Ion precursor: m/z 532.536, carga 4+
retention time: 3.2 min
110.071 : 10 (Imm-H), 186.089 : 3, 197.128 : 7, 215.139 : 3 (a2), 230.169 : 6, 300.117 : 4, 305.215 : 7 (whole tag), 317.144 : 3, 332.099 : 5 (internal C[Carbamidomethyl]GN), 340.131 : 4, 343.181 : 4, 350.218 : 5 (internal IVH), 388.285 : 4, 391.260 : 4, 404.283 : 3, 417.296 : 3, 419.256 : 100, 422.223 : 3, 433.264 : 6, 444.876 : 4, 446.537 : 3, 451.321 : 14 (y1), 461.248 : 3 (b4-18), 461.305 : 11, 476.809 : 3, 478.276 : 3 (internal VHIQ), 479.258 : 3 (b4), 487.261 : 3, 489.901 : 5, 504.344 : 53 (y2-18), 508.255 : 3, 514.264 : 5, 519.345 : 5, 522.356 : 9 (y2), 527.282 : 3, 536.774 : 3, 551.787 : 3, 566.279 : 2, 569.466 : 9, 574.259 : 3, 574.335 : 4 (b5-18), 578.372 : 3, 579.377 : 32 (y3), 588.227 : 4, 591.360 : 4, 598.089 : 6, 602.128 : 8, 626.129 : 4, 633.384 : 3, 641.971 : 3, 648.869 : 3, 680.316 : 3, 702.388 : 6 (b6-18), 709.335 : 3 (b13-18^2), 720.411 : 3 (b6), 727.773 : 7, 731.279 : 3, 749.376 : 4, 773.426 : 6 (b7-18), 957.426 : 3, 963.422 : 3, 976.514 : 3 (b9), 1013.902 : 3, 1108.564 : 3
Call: EIVHIQAGQC[Carbamidomethyl]GNQIGAK[TMTpro] (prob. 45%) or EIVHLQAGQC[Carbamidomethyl]GNQIGAK[TMTpro] (prob. 45%)
Neutral mass: 2126.115 Da

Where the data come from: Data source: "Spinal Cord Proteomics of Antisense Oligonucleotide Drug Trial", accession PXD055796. Species of origin: Homo sapiens. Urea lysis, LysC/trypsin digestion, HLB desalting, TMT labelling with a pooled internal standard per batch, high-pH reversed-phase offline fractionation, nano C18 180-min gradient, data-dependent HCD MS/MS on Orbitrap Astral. Experimental condition: run type: fraction series; material: spinal cord tissue; extract: high-pH reversed-phase peptide fraction; fraction: 62. enzyme=trypsin. Spectra were acquired by HCD fragmentation; the instrument was Orbitrap Astral.